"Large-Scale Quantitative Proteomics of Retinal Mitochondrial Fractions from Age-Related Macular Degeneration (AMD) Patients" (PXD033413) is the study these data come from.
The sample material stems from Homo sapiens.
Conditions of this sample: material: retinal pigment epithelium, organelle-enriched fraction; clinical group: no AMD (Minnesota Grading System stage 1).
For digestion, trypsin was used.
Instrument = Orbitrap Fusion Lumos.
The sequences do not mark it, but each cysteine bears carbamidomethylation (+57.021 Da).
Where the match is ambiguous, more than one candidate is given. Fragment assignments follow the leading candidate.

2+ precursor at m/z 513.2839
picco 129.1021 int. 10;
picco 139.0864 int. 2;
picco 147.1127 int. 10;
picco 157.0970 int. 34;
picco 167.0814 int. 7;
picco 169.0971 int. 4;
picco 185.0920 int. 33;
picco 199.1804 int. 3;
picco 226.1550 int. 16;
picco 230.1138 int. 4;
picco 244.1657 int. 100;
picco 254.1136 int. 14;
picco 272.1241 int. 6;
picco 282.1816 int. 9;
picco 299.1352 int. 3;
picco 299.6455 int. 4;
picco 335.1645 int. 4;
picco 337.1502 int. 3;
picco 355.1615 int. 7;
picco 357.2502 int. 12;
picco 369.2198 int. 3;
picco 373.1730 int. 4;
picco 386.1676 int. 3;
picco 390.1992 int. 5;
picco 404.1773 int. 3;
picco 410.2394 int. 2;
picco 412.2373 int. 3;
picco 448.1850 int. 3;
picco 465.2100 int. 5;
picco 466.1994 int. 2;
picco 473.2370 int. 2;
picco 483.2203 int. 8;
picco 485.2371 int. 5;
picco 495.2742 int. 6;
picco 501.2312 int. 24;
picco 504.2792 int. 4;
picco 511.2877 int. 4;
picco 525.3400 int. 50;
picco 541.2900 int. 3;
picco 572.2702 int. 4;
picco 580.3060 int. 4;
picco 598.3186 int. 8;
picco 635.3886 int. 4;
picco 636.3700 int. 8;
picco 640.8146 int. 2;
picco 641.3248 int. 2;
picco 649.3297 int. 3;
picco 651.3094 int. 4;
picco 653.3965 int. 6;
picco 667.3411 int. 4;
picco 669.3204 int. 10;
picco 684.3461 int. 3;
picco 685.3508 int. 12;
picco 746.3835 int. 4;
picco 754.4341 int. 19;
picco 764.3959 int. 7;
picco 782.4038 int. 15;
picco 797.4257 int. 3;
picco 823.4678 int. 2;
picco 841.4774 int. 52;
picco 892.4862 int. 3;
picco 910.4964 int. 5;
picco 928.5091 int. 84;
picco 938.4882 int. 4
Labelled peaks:
ion	m/z
y1	147.1127
y2	244.1657
b2	226.1550
b7	782.4038
y1-H2O	129.1021
b7-H2O	764.3959
p-H2O^2+	504.2792
internal-EQP-H2O	337.1502
internal-EQP	355.1615
Plausible peptides: {"KPAEVEQPK": "low"}
Precursor neutral mass: 1024.553 Da